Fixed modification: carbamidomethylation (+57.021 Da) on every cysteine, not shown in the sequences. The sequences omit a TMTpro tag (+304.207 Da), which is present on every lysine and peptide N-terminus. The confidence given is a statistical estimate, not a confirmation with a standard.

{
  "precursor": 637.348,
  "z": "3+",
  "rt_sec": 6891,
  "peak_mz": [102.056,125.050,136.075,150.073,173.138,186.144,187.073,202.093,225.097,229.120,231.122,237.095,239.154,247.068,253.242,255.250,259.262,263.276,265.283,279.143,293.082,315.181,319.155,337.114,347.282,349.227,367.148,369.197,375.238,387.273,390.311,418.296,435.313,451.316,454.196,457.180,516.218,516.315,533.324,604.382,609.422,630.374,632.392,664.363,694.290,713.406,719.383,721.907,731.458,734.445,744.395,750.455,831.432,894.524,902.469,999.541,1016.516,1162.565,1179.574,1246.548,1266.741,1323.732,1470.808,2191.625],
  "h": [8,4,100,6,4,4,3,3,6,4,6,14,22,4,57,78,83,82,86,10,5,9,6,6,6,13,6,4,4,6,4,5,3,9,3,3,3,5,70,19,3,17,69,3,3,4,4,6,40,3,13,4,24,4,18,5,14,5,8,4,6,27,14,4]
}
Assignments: 387.273 = y3 | 516.315 = y4 | 744.395 = y6 | 831.432 = y7 | 902.469 = y8 | 1016.516 = y9 | 1179.574 = y10 | 418.296 = b1 | 533.324 = b2 | 632.392 = b3 | 731.458 = b4 | 894.524 = b5 | 1162.565 = y10-NH3 | 102.056 = E immonium | 136.075 = Y immonium
Peptide: IDVVYNASNNELVR (99%)
PTMs: only the fixed ones
Formula: C77[13C]7H137N21[15N]2O27
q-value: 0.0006
Termini: one end was not made by the enzyme

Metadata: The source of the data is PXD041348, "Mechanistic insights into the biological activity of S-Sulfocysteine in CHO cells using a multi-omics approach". Sample species: Cricetulus griseus. Sample conditions: run type: fraction series; strain: CHO-K1 GS; material: cells; extract: tryptic peptides, high pH reversed-phase fraction; fraction: fraction 2. The digestion used trypsin. The spectra were recorded on timsTOF Pro.